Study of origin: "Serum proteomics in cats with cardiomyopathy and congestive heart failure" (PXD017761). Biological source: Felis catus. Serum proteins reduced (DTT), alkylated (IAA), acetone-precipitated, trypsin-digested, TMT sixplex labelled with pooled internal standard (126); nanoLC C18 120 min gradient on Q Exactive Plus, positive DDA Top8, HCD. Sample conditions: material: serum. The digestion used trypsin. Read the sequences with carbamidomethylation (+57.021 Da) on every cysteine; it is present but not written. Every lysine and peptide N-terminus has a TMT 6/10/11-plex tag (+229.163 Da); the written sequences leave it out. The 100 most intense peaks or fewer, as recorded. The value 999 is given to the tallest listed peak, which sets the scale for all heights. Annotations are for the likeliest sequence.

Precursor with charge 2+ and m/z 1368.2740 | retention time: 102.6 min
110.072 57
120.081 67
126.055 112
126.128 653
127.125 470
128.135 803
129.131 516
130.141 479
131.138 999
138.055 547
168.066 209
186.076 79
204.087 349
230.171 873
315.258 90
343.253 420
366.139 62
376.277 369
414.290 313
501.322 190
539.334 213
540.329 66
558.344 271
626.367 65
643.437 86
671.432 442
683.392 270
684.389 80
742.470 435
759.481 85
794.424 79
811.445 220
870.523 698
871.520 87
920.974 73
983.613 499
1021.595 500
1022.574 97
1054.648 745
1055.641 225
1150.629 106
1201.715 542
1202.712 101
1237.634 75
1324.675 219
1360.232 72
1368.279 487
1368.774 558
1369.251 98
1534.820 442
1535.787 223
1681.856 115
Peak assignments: 376.277: y(1)+ +K; 539.334: y(2)+ +Y; 626.367: y(3)+ +S; 683.392: y(4)+ +G; 811.445: y(5)+ +Q; 1021.595: y(7)+ +PI; 1150.629: y(8)+ +E; 1324.675: y(10)+ +SS; 1534.820: y(12)+ +PL; 343.253: b(1)+ +L; 414.290: b(2)+ +A; 501.322: b(3)+ +S; 558.344: b(4)+ +G; 671.432: b(5)+ +L; 742.470: b(6)+ +A; 870.523: b(7)+ +Q; 983.613: b(8)+ +L; 1054.648: b(9)+ +A; 1201.715: b(10)+ +F; 794.424: y(5)-NH3+; 540.329: b(4)-H2O+; 315.258: a(1)+; 643.437: a(5)+; 1368.279: parent++; 120.081: imm(F); 230.171: intact tag; 126.128: reporter; 127.125: reporter; 128.135: reporter; 129.131: reporter; 130.141: reporter; 131.138: reporter; 684.389: y(4)+ M+1; 871.520: b(7)+ M+1; 1202.712: b(10)+ M+1; 1368.774: parent++ M+1
Best match: LASGLAQLAFPLSSEPIQGSYK
Estimated confidence: almost certain
Elemental formula: C120[13C]8H205N27[15N]2O36
Calculated monoisotopic mass: 2734.5311 Da
Share of listed intensity explained: 84%
Cleavages seen: 18 of 21
Species: Felis catus
Precursor neutral mass: 2734.533 Da
Residues the ladder does not order: P11-L12, P16-I17